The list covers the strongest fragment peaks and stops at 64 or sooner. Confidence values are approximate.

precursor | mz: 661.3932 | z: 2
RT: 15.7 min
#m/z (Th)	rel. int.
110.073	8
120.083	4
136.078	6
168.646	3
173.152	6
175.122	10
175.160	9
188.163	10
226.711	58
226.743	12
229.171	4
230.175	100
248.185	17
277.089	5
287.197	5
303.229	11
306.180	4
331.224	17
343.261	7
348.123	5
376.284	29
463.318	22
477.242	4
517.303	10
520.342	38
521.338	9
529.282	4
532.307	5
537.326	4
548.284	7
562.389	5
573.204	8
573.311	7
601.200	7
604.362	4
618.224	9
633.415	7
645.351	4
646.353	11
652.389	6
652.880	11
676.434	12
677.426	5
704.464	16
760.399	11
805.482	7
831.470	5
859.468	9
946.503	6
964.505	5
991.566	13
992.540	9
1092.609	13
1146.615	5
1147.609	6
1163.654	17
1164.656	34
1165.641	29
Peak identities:
y1 +K(tmt): 376.28
y2 +S: 463.32
y3 +V: 562.39
y4 +N: 676.43
y5 +E: 805.48
y6 +W: 991.57
b1 +(tmt)-T: 331.22
b2 +W: 517.30
b3 +E: 646.35
b4 +N: 760.40
b5 +V: 859.47
b6 +S: 946.50
a1: 303.23
a5: 831.47
precursor-H2O++: 652.39
precursor-NH3++: 652.88
cleaved tag: 230.18
y4 M+1: 677.43
Top hit: (tmt)-TWENVSK(tmt) (0.99)
Modified residues: a TMT 6/10/11-plex tag on the N-terminus and a TMT 6/10/11-plex tag on K7
Molecular formula: C54[13C]8H98N12[15N]2O17
Monoisotopic mass: 1320.7443 Da
Mass error: +20.8 ppm
Explained intensity: 41%
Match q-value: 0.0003
Order not fixed by the main ion series: none

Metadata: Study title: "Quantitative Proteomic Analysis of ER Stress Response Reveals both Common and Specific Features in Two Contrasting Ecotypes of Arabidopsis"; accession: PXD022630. The sample was obtained from Arabidopsis thaliana. The study compares the proteome response to endoplasmic reticulum stress, induced by tunicamycin, in seedlings of two Arabidopsis ecotypes (Col and Ler) differing in stress sensitivity, with a bzip28 bzip60 double mutant in the Col background as a further control. Untreated and treated seedlings were analysed in three biological replicates using TMT isobaric labelling, so each run holds a mix of conditions. The digesting enzyme was trypsin. MS2 spectra: HCD, acquired on Q Exactive.